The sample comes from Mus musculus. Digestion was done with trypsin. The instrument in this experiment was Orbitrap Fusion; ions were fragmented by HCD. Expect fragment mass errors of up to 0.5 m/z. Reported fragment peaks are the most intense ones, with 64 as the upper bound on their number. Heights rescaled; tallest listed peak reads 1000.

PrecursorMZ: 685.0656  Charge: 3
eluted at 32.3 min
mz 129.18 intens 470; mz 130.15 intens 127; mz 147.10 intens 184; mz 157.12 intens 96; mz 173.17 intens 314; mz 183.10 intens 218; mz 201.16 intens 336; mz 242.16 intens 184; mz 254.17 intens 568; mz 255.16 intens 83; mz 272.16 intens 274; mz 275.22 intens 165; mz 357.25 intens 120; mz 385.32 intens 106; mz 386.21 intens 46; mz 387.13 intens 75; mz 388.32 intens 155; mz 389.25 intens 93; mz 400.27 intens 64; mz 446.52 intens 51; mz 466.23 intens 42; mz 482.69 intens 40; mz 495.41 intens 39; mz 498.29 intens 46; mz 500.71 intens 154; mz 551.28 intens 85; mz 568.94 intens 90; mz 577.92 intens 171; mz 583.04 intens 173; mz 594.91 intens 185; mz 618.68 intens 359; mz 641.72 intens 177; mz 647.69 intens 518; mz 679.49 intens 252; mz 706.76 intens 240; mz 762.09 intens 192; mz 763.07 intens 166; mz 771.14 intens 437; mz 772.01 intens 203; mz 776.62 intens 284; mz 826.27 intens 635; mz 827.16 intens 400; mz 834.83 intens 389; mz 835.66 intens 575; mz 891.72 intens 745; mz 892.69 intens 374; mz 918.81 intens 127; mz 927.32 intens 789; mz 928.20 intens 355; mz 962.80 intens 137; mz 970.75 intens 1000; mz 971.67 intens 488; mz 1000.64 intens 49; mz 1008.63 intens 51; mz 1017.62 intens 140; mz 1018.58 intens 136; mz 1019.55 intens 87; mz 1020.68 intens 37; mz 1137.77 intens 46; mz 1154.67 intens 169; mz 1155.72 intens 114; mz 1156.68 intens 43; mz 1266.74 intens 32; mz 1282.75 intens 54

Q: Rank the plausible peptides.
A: LSALQEEKHQLFLQLKK
Confidence: 99%
Other candidates: none

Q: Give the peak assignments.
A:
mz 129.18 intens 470 y1-H2O; mz 130.15 intens 127 unknown; mz 147.10 intens 184 y1; mz 157.12 intens 96 unknown; mz 173.17 intens 314 a2; mz 183.10 intens 218 b2-H2O; mz 201.16 intens 336 b2; mz 242.16 intens 184 unknown; mz 254.17 intens 568 b3-H2O; mz 255.16 intens 83 unknown; mz 272.16 intens 274 b3; mz 275.22 intens 165 y2; mz 357.25 intens 120 a4; mz 385.32 intens 106 b4; mz 386.21 intens 46 unknown; mz 387.13 intens 75 unknown; mz 388.32 intens 155 y3; mz 389.25 intens 93 unknown; mz 400.27 intens 64 unknown; mz 446.52 intens 51 unknown; mz 466.23 intens 42 unknown; mz 482.69 intens 40 unknown; mz 495.41 intens 39 b5-H2O; mz 498.29 intens 46 y4-H2O; mz 500.71 intens 154 unknown; mz 551.28 intens 85 unknown; mz 568.94 intens 90 unknown; mz 577.92 intens 171 y9++; mz 583.04 intens 173 b10++; mz 594.91 intens 185 y14+++; mz 618.68 intens 359 y15+++; mz 641.72 intens 177 unknown; mz 647.69 intens 518 y16+++; mz 679.49 intens 252 precursor-H2O+++; mz 706.76 intens 240 y11++; mz 762.09 intens 192 y12-H2O++; mz 763.07 intens 166 unknown; mz 771.14 intens 437 y12++; mz 772.01 intens 203 unknown; mz 776.62 intens 284 y6; mz 826.27 intens 635 unknown; mz 827.16 intens 400 unknown; mz 834.83 intens 389 y13++; mz 835.66 intens 575 unknown; mz 891.72 intens 745 y14++; mz 892.69 intens 374 unknown; mz 918.81 intens 127 unknown; mz 927.32 intens 789 y15++; mz 928.20 intens 355 unknown; mz 962.80 intens 137 unknown; mz 970.75 intens 1000 y16++; mz 971.67 intens 488 unknown; mz 1000.64 intens 49 y8-NH3; mz 1008.63 intens 51 unknown; mz 1017.62 intens 140 y8; mz 1018.58 intens 136 unknown; mz 1019.55 intens 87 unknown; mz 1020.68 intens 37 unknown; mz 1137.77 intens 46 y9-NH3; mz 1154.67 intens 169 y9; mz 1155.72 intens 114 y9 M+1; mz 1156.68 intens 43 unknown; mz 1266.74 intens 32 unknown; mz 1282.75 intens 54 y10